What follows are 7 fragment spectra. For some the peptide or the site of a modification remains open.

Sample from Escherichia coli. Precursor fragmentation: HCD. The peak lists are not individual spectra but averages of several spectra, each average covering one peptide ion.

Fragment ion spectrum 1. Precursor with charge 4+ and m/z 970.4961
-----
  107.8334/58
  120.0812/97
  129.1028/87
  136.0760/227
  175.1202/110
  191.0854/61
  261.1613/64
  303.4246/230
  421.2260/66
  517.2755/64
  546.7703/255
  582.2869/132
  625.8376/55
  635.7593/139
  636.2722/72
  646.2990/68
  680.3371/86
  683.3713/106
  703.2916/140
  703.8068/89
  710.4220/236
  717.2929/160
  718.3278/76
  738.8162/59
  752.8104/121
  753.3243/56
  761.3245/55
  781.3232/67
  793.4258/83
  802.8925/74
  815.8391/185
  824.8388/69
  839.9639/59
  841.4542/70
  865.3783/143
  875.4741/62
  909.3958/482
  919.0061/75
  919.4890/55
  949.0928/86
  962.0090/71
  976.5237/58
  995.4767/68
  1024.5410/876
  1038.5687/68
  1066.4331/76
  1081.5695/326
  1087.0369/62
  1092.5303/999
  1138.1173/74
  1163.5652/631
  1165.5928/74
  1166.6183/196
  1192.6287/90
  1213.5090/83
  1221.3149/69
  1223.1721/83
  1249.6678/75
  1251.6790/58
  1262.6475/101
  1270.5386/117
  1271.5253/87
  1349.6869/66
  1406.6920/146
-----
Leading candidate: SMSPAVEKAIM[+15.9949]ASDLGLNPNSAGSDIRVPLPPLTEER [0.50] or SM[+15.9949]SPAVEKAIMASDLGLNPNSAGSDIRVPLPPLTEER [0.40]
Positional isomers that this scan does not fully resolve.
Peak identities (best match):
-----
  107.8334/58 unassigned
  120.0812/97 unassigned
  129.1028/87 unassigned
  136.0760/227 unassigned
  175.1202/110 y1
  191.0854/61 a2
  261.1613/64 unassigned
  303.4246/230 unassigned
  421.2260/66 y7^2+
  517.2755/64 unassigned
  546.7703/255 unassigned
  582.2869/132 unassigned
  625.8376/55 unassigned
  635.7593/139 unassigned
  636.2722/72 unassigned
  646.2990/68 unassigned
  680.3371/86 unassigned
  683.3713/106 y19^3+
  703.2916/140 unassigned
  703.8068/89 unassigned
  710.4220/236 y12^2+
  717.2929/160 unassigned
  718.3278/76 unassigned
  738.8162/59 unassigned
  752.8104/121 unassigned
  753.3243/56 unassigned
  761.3245/55 unassigned
  781.3232/67 unassigned
  793.4258/83 unassigned
  802.8925/74 b16^2+
  815.8391/185 unassigned
  824.8388/69 unassigned
  839.9639/59 y15^2+
  841.4542/70 y7
  865.3783/143 unassigned
  875.4741/62 y16^2+
  909.3958/482 unassigned
  919.0061/75 y17^2+
  919.4890/55 unassigned
  949.0928/86 unassigned
  962.0090/71 unassigned
  976.5237/58 unassigned
  995.4767/68 unassigned
  1024.5410/876 y19^2+
  1038.5687/68 unassigned
  1066.4331/76 unassigned
  1081.5695/326 y20^2+
  1087.0369/62 unassigned
  1092.5303/999 b22-NH3^2+
  1138.1173/74 y21^2+
  1163.5652/631 unassigned
  1165.5928/74 unassigned
  1166.6183/196 y22^2+
  1192.6287/90 b35^3+
  1213.5090/83 unassigned
  1221.3149/69 unassigned
  1223.1721/83 y23^2+
  1249.6678/75 unassigned
  1251.6790/58 unassigned
  1262.6475/101 unassigned
  1270.5386/117 unassigned
  1271.5253/87 unassigned
  1349.6869/66 unassigned
  1406.6920/146 unassigned
-----

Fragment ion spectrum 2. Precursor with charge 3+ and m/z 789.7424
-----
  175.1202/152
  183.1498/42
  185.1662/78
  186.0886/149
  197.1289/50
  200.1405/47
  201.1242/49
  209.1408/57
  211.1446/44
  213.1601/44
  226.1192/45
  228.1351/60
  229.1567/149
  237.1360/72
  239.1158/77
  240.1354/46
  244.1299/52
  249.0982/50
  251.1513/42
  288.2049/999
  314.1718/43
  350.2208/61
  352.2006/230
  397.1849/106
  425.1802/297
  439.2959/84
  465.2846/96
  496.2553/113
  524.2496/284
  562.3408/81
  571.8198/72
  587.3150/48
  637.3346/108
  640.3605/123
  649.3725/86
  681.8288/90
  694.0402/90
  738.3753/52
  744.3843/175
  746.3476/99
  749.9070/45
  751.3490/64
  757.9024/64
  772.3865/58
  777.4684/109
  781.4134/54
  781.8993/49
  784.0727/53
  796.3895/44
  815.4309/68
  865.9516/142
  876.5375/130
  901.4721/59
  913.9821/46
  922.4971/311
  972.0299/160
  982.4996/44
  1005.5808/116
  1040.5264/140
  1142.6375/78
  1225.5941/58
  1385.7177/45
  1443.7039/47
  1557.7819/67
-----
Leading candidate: SAEHVLTMLNEHEVKFVDLR [0.99]
Calculated mass: 2366.2053 Da
Intensity explained: 67%
Peak identities:
-----
  175.1202/152 y1
  183.1498/42 unassigned
  185.1662/78 internal-VL-CO
  186.0886/149 unassigned
  197.1289/50 unassigned
  200.1405/47 internal-LN-CO
  201.1242/49 unassigned
  209.1408/57 internal-HV-CO
  211.1446/44 unassigned
  213.1601/44 internal-VL
  226.1192/45 unassigned
  228.1351/60 internal-LN
  229.1567/149 unassigned
  237.1360/72 internal-HV
  239.1158/77 unassigned
  240.1354/46 unassigned
  244.1299/52 unassigned
  249.0982/50 unassigned
  251.1513/42 unassigned
  288.2049/999 y2
  314.1718/43 unassigned
  350.2208/61 internal-HVL
  352.2006/230 unassigned
  397.1849/106 a4
  425.1802/297 b4
  439.2959/84 unassigned
  465.2846/96 unassigned
  496.2553/113 a5
  524.2496/284 b5
  562.3408/81 unassigned
  571.8198/72 y9^2+
  587.3150/48 unassigned
  637.3346/108 b6
  640.3605/123 unassigned
  649.3725/86 y5
  681.8288/90 b12^2+
  694.0402/90 y17^3+
  738.3753/52 b7
  744.3843/175 unassigned
  746.3476/99 b13^2+
  749.9070/45 y12^2+
  751.3490/64 unassigned
  757.9024/64 unassigned
  772.3865/58 unassigned
  777.4684/109 y6
  781.4134/54 unassigned
  781.8993/49 unassigned
  784.0727/53 precursor-NH3^3+
  796.3895/44 unassigned
  815.4309/68 y13^2+
  865.9516/142 y14^2+
  876.5375/130 y7
  901.4721/59 unassigned
  913.9821/46 y15-NH3^2+
  922.4971/311 y15^2+
  972.0299/160 y16^2+
  982.4996/44 b9
  1005.5808/116 y8
  1040.5264/140 b18^2+
  1142.6375/78 y9
  1225.5941/58 b11
  1385.7177/45 y11
  1443.7039/47 unassigned
  1557.7819/67 unassigned
-----

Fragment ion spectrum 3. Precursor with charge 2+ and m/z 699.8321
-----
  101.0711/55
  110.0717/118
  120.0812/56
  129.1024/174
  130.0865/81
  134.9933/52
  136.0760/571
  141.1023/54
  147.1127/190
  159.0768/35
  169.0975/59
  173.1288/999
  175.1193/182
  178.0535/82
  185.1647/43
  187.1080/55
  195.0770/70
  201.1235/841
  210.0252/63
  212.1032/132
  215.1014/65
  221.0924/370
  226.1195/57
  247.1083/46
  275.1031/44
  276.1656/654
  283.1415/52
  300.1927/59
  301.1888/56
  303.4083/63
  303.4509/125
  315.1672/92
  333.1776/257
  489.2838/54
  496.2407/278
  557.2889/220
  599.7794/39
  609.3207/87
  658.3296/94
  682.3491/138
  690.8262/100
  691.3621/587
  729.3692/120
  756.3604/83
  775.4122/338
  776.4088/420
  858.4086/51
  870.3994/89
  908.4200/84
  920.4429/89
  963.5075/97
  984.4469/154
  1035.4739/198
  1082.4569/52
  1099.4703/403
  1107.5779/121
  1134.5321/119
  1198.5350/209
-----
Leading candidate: SLVDNNM[+15.9949]IYGEK [0.99]
Calculated mass: 1397.6497 Da
Intensity explained: 56%
Peak identities:
-----
  101.0711/55 unassigned
  110.0717/118 unassigned
  120.0812/56 unassigned
  129.1024/174 y1-H2O
  130.0865/81 y1-NH3
  134.9933/52 unassigned
  136.0760/571 immonium Y
  141.1023/54 unassigned
  147.1127/190 y1
  159.0768/35 unassigned
  169.0975/59 unassigned
  173.1288/999 a2
  175.1193/182 unassigned
  178.0535/82 unassigned
  185.1647/43 unassigned
  187.1080/55 internal-VD-CO
  195.0770/70 unassigned
  201.1235/841 b2
  210.0252/63 unassigned
  212.1032/132 unassigned
  215.1014/65 internal-VD
  221.0924/370 internal-YG
  226.1195/57 unassigned
  247.1083/46 unassigned
  275.1031/44 unassigned
  276.1656/654 unassigned
  283.1415/52 unassigned
  300.1927/59 b3
  301.1888/56 unassigned
  303.4083/63 unassigned
  303.4509/125 unassigned
  315.1672/92 y3-H2O
  333.1776/257 y3
  489.2838/54 unassigned
  496.2407/278 y4
  557.2889/220 unassigned
  599.7794/39 y10^2+
  609.3207/87 y5
  658.3296/94 unassigned
  682.3491/138 unassigned
  690.8262/100 precursor-H2O^2+
  691.3621/587 unassigned
  729.3692/120 unassigned
  756.3604/83 y6
  775.4122/338 unassigned
  776.4088/420 unassigned
  858.4086/51 unassigned
  870.3994/89 y7
  908.4200/84 unassigned
  920.4429/89 y8-CH4SO
  963.5075/97 unassigned
  984.4469/154 y8
  1035.4739/198 y9-CH4SO
  1082.4569/52 y9-NH3
  1099.4703/403 y9
  1107.5779/121 unassigned
  1134.5321/119 y10-CH4SO
  1198.5350/209 y10
-----

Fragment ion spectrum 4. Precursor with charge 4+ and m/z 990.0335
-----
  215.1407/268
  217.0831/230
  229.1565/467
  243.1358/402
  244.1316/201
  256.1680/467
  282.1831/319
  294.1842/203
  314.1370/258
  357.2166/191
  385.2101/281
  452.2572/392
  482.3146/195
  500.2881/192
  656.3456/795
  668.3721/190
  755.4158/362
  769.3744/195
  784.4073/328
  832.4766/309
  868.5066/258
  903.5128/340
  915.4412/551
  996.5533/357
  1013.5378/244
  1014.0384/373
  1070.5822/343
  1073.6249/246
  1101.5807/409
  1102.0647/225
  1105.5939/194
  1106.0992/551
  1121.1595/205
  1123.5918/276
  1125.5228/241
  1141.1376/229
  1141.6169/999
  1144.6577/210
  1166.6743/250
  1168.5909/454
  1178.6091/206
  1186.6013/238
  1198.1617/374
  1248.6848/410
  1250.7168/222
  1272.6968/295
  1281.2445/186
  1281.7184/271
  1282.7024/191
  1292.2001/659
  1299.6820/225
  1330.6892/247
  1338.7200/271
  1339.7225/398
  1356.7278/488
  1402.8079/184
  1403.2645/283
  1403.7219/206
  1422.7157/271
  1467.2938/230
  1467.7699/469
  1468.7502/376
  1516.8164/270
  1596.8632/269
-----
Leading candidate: SEPLPLAFAVQDGASYAGAILKDELKQAGIAWSGTLLR [0.60]
Peak identities:
-----
  215.1407/268 unassigned
  217.0831/230 b2
  229.1565/467 unassigned
  243.1358/402 unassigned
  244.1316/201 unassigned
  256.1680/467 unassigned
  282.1831/319 unassigned
  294.1842/203 unassigned
  314.1370/258 b3
  357.2166/191 unassigned
  385.2101/281 unassigned
  452.2572/392 y8^2+
  482.3146/195 unassigned
  500.2881/192 y9-NH3^2+
  656.3456/795 unassigned
  668.3721/190 unassigned
  755.4158/362 unassigned
  769.3744/195 unassigned
  784.4073/328 unassigned
  832.4766/309 y7
  868.5066/258 unassigned
  903.5128/340 y8
  915.4412/551 unassigned
  996.5533/357 unassigned
  1013.5378/244 unassigned
  1014.0384/373 unassigned
  1070.5822/343 unassigned
  1073.6249/246 y10
  1101.5807/409 unassigned
  1102.0647/225 unassigned
  1105.5939/194 unassigned
  1106.0992/551 unassigned
  1121.1595/205 unassigned
  1123.5918/276 unassigned
  1125.5228/241 unassigned
  1141.1376/229 unassigned
  1141.6169/999 unassigned
  1144.6577/210 y11
  1166.6743/250 unassigned
  1168.5909/454 unassigned
  1178.6091/206 unassigned
  1186.6013/238 unassigned
  1198.1617/374 unassigned
  1248.6848/410 unassigned
  1250.7168/222 unassigned
  1272.6968/295 y12
  1281.2445/186 y24^2+
  1281.7184/271 unassigned
  1282.7024/191 unassigned
  1292.2001/659 unassigned
  1299.6820/225 unassigned
  1330.6892/247 unassigned
  1338.7200/271 unassigned
  1339.7225/398 unassigned
  1356.7278/488 unassigned
  1402.8079/184 unassigned
  1403.2645/283 unassigned
  1403.7219/206 unassigned
  1422.7157/271 unassigned
  1467.2938/230 unassigned
  1467.7699/469 unassigned
  1468.7502/376 unassigned
  1516.8164/270 unassigned
  1596.8632/269 unassigned
-----

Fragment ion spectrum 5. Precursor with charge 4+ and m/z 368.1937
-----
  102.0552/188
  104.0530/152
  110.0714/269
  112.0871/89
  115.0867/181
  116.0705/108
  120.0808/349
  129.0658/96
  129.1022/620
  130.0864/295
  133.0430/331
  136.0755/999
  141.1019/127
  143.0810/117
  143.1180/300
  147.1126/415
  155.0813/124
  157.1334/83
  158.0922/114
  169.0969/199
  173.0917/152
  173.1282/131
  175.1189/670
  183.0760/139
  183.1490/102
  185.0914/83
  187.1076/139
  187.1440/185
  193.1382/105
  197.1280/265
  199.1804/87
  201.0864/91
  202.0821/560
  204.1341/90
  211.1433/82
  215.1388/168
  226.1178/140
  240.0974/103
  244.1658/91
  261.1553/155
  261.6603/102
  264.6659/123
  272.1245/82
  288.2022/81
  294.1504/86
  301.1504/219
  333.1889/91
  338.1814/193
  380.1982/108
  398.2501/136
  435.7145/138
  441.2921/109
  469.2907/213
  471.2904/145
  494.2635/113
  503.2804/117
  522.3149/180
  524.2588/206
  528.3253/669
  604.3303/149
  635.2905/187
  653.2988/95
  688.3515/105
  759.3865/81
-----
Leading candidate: SNVPALEAC[+57.0215]PQKR [0.99]
Calculated mass: 1468.7456 Da
Intensity explained: 27%
Peak identities:
-----
  102.0552/188 immonium E
  104.0530/152 unassigned
  110.0714/269 unassigned
  112.0871/89 immonium R-NH3
  115.0867/181 unassigned
  116.0705/108 unassigned
  120.0808/349 unassigned
  129.0658/96 unassigned
  129.1022/620 unassigned
  130.0864/295 unassigned
  133.0430/331 immonium C(cam)
  136.0755/999 unassigned
  141.1019/127 unassigned
  143.0810/117 unassigned
  143.1180/300 unassigned
  147.1126/415 unassigned
  155.0813/124 unassigned
  157.1334/83 unassigned
  158.0922/114 y1-NH3
  169.0969/199 unassigned
  173.0917/152 unassigned
  173.1282/131 unassigned
  175.1189/670 y1
  183.0760/139 unassigned
  183.1490/102 unassigned
  185.0914/83 unassigned
  187.1076/139 unassigned
  187.1440/185 unassigned
  193.1382/105 unassigned
  197.1280/265 unassigned
  199.1804/87 unassigned
  201.0864/91 unassigned
  202.0821/560 b2
  204.1341/90 unassigned
  211.1433/82 unassigned
  215.1388/168 unassigned
  226.1178/140 unassigned
  240.0974/103 unassigned
  244.1658/91 unassigned
  261.1553/155 unassigned
  261.6603/102 unassigned
  264.6659/123 y4^2+
  272.1245/82 unassigned
  288.2022/81 unassigned
  294.1504/86 unassigned
  301.1504/219 b3
  333.1889/91 unassigned
  338.1814/193 unassigned
  380.1982/108 y6^2+
  398.2501/136 unassigned
  435.7145/138 y7-H2O^2+
  441.2921/109 unassigned
  469.2907/213 unassigned
  471.2904/145 unassigned
  494.2635/113 unassigned
  503.2804/117 unassigned
  522.3149/180 unassigned
  524.2588/206 unassigned
  528.3253/669 y4
  604.3303/149 unassigned
  635.2905/187 unassigned
  653.2988/95 unassigned
  688.3515/105 y5
  759.3865/81 y6
-----

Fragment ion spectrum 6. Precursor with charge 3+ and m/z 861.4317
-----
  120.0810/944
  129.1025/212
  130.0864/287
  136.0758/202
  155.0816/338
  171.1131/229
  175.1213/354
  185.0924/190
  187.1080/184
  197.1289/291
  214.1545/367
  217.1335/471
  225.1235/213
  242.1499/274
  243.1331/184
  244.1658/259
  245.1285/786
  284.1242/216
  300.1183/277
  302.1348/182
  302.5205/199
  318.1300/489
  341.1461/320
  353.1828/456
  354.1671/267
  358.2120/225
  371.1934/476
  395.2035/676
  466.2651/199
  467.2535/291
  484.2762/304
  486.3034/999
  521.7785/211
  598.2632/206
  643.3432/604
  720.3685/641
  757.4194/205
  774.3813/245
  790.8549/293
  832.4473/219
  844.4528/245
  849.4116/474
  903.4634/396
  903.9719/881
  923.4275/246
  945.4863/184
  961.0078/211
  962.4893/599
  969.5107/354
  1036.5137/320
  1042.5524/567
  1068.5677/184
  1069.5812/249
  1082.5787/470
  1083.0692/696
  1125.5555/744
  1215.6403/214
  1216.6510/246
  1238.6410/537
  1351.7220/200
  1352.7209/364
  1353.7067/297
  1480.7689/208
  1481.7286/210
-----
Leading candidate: SLMHEPDILFLDEPTSGVDPLTR [0.90]
Calculated mass: 2581.2734 Da
Intensity explained: 19%
Peak identities:
-----
  120.0810/944 immonium F
  129.1025/212 unassigned
  130.0864/287 unassigned
  136.0758/202 unassigned
  155.0816/338 unassigned
  171.1131/229 unassigned
  175.1213/354 y1
  185.0924/190 unassigned
  187.1080/184 unassigned
  197.1289/291 unassigned
  214.1545/367 unassigned
  217.1335/471 unassigned
  225.1235/213 unassigned
  242.1499/274 unassigned
  243.1331/184 unassigned
  244.1658/259 unassigned
  245.1285/786 unassigned
  284.1242/216 unassigned
  300.1183/277 unassigned
  302.1348/182 unassigned
  302.5205/199 unassigned
  318.1300/489 unassigned
  341.1461/320 unassigned
  353.1828/456 unassigned
  354.1671/267 unassigned
  358.2120/225 unassigned
  371.1934/476 unassigned
  395.2035/676 unassigned
  466.2651/199 unassigned
  467.2535/291 unassigned
  484.2762/304 unassigned
  486.3034/999 y4
  521.7785/211 y10^2+
  598.2632/206 b5
  643.3432/604 unassigned
  720.3685/641 unassigned
  757.4194/205 y7
  774.3813/245 unassigned
  790.8549/293 unassigned
  832.4473/219 unassigned
  844.4528/245 y8
  849.4116/474 unassigned
  903.4634/396 unassigned
  903.9719/881 unassigned
  923.4275/246 b8
  945.4863/184 unassigned
  961.0078/211 unassigned
  962.4893/599 unassigned
  969.5107/354 unassigned
  1036.5137/320 b9
  1042.5524/567 y10
  1068.5677/184 unassigned
  1069.5812/249 unassigned
  1082.5787/470 unassigned
  1083.0692/696 unassigned
  1125.5555/744 unassigned
  1215.6403/214 unassigned
  1216.6510/246 unassigned
  1238.6410/537 unassigned
  1351.7220/200 unassigned
  1352.7209/364 unassigned
  1353.7067/297 unassigned
  1480.7689/208 unassigned
  1481.7286/210 unassigned
-----

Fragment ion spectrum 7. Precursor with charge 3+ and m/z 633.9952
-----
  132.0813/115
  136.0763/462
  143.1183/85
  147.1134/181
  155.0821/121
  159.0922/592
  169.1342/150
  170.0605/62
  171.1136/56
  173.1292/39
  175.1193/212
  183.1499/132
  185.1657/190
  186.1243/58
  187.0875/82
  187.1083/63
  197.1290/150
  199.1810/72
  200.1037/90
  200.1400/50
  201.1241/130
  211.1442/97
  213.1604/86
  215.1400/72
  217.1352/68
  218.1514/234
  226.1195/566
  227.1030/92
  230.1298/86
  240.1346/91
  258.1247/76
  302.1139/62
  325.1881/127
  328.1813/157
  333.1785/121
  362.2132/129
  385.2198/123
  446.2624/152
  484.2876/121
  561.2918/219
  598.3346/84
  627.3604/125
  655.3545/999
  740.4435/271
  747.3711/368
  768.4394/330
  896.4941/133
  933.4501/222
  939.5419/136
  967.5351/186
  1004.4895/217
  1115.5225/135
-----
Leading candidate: RVEVNGIQAWWDLDAK [0.99]
Calculated mass: 1898.9639 Da
Intensity explained: 64%
Peak identities:
-----
  132.0813/115 unassigned
  136.0763/462 unassigned
  143.1183/85 internal-GI-CO
  147.1134/181 y1
  155.0821/121 unassigned
  159.0922/592 immonium W
  169.1342/150 unassigned
  170.0605/62 unassigned
  171.1136/56 internal-GI
  173.1292/39 unassigned
  175.1193/212 unassigned
  183.1499/132 unassigned
  185.1657/190 unassigned
  186.1243/58 unassigned
  187.0875/82 unassigned
  187.1083/63 unassigned
  197.1290/150 unassigned
  199.1810/72 unassigned
  200.1037/90 internal-QA
  200.1400/50 y2-H2O
  201.1241/130 y2-NH3
  211.1442/97 unassigned
  213.1604/86 unassigned
  215.1400/72 unassigned
  217.1352/68 unassigned
  218.1514/234 y2
  226.1195/566 unassigned
  227.1030/92 unassigned
  230.1298/86 internal-AW-CO
  240.1346/91 unassigned
  258.1247/76 internal-AW
  302.1139/62 internal-WD
  325.1881/127 unassigned
  328.1813/157 b6^2+
  333.1785/121 y3
  362.2132/129 unassigned
  385.2198/123 b3
  446.2624/152 y4
  484.2876/121 b4
  561.2918/219 y5
  598.3346/84 b5
  627.3604/125 a6
  655.3545/999 b6
  740.4435/271 a7
  747.3711/368 y6
  768.4394/330 b7
  896.4941/133 b8
  933.4501/222 y7
  939.5419/136 a9
  967.5351/186 b9
  1004.4895/217 y8
  1115.5225/135 y9-NH3
-----